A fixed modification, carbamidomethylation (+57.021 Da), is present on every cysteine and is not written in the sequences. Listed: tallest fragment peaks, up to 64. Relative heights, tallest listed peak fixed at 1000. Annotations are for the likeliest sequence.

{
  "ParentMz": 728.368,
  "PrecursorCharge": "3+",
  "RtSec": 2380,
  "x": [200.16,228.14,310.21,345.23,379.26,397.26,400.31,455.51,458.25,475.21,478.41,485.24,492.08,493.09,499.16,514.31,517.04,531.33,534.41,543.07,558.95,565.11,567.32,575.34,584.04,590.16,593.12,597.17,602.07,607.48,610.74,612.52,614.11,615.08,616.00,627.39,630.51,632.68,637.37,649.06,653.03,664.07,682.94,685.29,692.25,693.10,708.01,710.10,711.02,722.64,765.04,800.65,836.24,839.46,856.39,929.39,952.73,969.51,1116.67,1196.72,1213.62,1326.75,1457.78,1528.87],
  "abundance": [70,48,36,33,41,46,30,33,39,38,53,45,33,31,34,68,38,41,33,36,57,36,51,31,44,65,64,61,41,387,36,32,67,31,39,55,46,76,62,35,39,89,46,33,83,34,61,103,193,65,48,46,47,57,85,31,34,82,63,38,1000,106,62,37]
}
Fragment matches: 475.21 [y4]; 856.39 [y7 +EHD]; 969.51 [y8 +L]; 1116.67 [y9 +F]; 558.95 [y9 2+]; 1213.62 [y10 +P]; 607.48 [y10 2+]; 1326.75 [y11 +I]; 664.07 [y11 2+]; 1457.78 [y12 +M]; 1528.87 [y13 +A]; 765.04 [y13 2+]; 800.65 [y14 2+ +A]; 228.14 [b2 +QV]; 534.41 [b11 2+]; 458.25 [y4-NH3]; 310.21 [b3-NH3]; 397.26 [b4-NH3]; 637.37 [b7-H2O]; 200.16 [a2]
First choice: QVVSVAAAMIPFLEHDDANR (confident)
Modified residues: none; Bonds covered: 10 of 19; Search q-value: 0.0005; Observed mass: 2182.082 Da; Residues the ladder does not order: Q1-V2, V3-A6, E14-D16, D17-R20

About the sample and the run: Sample details: run type: fraction series; organism: Candidatus Nanohaloarchaeum antarcticus with Halorubrum lacusprofundi (enrichment co-culture); material: cells (whole cell protein extract); extract: SDS-PAGE gel slice, in-gel trypsin digest; fraction: gel slice 175-315 kDa. The digest was prepared with trypsin. Instrument | Orbitrap Fusion Lumos. Low-resolution MS/MS; allow 0.5 m/z on fragment masses.